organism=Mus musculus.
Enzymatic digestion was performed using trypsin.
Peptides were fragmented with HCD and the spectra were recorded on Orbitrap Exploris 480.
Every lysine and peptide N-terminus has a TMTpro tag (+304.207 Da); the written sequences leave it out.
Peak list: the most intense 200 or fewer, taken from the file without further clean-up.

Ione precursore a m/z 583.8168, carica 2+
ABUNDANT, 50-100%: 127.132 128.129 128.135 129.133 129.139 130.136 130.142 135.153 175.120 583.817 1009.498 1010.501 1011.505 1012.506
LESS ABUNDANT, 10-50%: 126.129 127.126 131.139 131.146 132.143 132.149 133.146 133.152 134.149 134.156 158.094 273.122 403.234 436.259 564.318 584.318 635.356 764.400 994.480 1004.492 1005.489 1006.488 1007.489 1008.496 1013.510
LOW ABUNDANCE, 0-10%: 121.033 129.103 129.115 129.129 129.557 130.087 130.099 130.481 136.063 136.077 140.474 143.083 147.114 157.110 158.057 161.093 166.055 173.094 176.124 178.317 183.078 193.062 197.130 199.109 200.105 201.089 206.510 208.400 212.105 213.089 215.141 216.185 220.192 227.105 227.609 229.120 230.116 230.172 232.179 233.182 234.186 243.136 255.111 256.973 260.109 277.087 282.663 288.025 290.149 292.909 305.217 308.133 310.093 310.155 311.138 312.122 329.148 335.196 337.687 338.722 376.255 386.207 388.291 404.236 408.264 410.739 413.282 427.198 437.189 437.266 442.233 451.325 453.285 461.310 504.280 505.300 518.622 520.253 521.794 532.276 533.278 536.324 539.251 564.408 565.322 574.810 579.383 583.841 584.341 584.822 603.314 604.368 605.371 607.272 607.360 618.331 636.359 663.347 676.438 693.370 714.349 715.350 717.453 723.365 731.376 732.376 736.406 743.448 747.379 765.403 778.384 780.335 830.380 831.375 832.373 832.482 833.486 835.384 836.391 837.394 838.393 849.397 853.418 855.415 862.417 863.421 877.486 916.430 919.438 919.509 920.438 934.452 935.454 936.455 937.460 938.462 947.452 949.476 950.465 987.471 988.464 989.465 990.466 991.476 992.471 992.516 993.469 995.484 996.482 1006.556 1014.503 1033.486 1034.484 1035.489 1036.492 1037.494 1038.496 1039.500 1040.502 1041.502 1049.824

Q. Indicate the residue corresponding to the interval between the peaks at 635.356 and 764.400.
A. Difference 129.044, in line with glutamate (E) (residue mass 129.043).

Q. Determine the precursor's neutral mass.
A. Applying (m/z − 1.00728) × 2 yields 1165.619 Da.

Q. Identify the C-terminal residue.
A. Residue: arginine (R).

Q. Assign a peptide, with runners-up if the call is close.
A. MQAEIDR
P(correct): 0.99

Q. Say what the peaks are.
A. 175.120 y1 | 290.149 y2 | 403.234 y3 | 532.276 y4 | 603.314 y5 | 731.376 y6 | 436.259 b1 | 564.318 b2 | 635.356 b3 | 764.400 b4 | 877.486 b5 | 992.516 b6 | 157.110 y1-H2O | 158.094 y1-NH3 | 273.122 y2-NH3 | 386.207 y3-NH3 | 714.349 y6-NH3 | 618.331 b3-NH3 | 747.379 b4-NH3 | 408.264 a1 | 536.324 a2 | 607.360 a3 | 736.406 a4 | 574.810 p-H2O^2+ | 583.817 p^2+ | 311.138 int(QAE-H2O) | 329.148 int(QAE) | 442.233 int(QAEI) | 129.115 imm R | 305.217 tag ion | 126.129 tag reporter | 127.126 tag reporter | 127.132 tag reporter | 128.129 tag reporter | 128.135 tag reporter | 129.129 tag reporter | 129.133 tag reporter | 129.139 tag reporter | 130.136 tag reporter | 130.142 tag reporter | 131.139 tag reporter | 131.146 tag reporter | 132.143 tag reporter | 132.149 tag reporter | 133.146 tag reporter | 133.152 tag reporter | 134.149 tag reporter | 134.156 tag reporter | 135.153 tag reporter | 176.124 y1 13C | 404.236 y3 13C | 437.266 b1 13C | 533.278 y4 13C | 565.322 b2 13C | 584.318 p^2+ 13C | 584.822 p^2+ 13C2 | 636.359 b3 13C | 715.350 y6-NH3 13C | 732.376 y6 13C | 765.403 b4 13C